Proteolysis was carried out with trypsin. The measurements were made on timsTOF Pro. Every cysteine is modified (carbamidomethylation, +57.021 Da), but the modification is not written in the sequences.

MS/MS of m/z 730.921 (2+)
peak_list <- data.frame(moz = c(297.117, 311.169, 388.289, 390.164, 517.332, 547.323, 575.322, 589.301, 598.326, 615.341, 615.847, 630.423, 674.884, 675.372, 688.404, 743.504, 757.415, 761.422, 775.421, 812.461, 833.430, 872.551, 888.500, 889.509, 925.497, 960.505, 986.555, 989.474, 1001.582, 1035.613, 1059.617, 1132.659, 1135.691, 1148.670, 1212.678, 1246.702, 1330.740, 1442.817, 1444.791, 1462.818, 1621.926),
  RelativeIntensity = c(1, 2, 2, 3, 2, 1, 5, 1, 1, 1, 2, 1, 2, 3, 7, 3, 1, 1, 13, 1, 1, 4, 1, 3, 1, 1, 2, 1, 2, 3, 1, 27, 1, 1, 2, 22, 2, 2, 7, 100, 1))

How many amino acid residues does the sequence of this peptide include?
Number of residues: 12.

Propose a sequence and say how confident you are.
ITNPYELIELKK
Estimated probability: 0.99
Alternatives: none

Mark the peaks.
y9+ 1132.659
y10+ 1246.702
y7+ 872.551
y8+ 1035.613
PYE internal 390.164
y6+ 743.504
y4+ 517.332
y11-NH3+ 1330.740
b3-H2O+ 311.169
y3+ 388.289
b5+ 589.301
y10-NH3++ 615.341
y5+ 630.423
Probably mixed in: KADFLLPTSLETK, 2+, precursor 731.91. Ions: b5+ 575.322, b6+ 688.404, y7+ 775.421, y8+ 888.500